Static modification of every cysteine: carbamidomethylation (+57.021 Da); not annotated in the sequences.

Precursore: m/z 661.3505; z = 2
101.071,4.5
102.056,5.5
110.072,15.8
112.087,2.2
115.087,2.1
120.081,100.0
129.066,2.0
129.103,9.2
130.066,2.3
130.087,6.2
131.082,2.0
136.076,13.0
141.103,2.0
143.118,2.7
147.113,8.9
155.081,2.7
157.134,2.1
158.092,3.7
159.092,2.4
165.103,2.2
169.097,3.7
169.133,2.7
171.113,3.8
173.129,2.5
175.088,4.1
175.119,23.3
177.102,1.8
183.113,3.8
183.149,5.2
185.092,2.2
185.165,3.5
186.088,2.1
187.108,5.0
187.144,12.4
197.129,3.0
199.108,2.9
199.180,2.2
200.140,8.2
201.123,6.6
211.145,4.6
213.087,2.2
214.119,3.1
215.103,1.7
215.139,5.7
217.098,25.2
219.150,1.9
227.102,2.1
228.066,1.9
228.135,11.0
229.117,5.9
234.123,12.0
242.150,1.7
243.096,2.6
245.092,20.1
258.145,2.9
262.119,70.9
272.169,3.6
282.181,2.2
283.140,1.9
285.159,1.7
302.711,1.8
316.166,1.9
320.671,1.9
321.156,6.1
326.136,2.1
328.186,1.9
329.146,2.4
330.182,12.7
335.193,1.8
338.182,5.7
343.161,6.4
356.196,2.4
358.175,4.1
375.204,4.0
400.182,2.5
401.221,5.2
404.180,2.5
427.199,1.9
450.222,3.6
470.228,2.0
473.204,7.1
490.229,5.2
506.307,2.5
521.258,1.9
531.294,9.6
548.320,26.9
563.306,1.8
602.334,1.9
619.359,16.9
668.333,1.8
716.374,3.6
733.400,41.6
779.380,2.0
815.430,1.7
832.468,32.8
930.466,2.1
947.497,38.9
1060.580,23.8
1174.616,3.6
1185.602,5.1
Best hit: FNLDVNAPIYR, probability 99%
PTMs: none | Chemical formula: C61H92N16O17 | Theoretical neutral mass: 1320.6826 Da | Backbone bonds with an ion: 9 of 10 | Source protein: Integrin alpha ina-1 (ina-1, Q03600) | Location: 20-30 | Taxon: Caenorhabditis elegans
Marked peaks: y1 at 175.119, y2 at 338.182, y4 at 548.320, y5 at 619.359, y6 at 733.400, y7 at 832.468, y8 at 947.497, y9 at 1060.580, y10 at 1174.616, b2 at 262.119, b3 at 375.204, b4 at 490.229, y1-NH3 at 158.092, y2-NH3 at 321.156, y4-NH3 at 531.294, y5-NH3 at 602.334, y6-NH3 at 716.374, y8-NH3 at 930.466, b2-NH3 at 245.092, b3-NH3 at 358.175, b4-NH3 at 473.204, a2 at 234.123, AP-CO internal at 141.103, AP internal at 169.097, PI-CO internal at 183.149, NA internal at 186.088, DV-CO internal at 187.108, NL-CO internal at 200.140, LD-CO internal at 201.123, PI internal at 211.145, VN internal at 214.119, DV internal at 215.103, NL internal at 228.135, LD internal at 229.117, API internal at 282.181, NAP internal at 283.140, LDV internal at 328.186, DVN internal at 329.146, NLD internal at 343.161, DVNA internal at 400.182, R-NH3 immonium at 112.087, F immonium at 120.081, Y immonium at 136.076

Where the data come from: Species in the dataset: Caenorhabditis elegans and Homo sapiens. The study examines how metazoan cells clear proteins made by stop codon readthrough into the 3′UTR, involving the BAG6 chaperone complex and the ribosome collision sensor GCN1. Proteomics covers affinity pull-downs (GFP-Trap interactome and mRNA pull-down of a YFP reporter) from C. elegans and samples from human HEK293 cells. The proteins were cleaved with trypsin. Instrument: Q Exactive HF; fragmentation: HCD.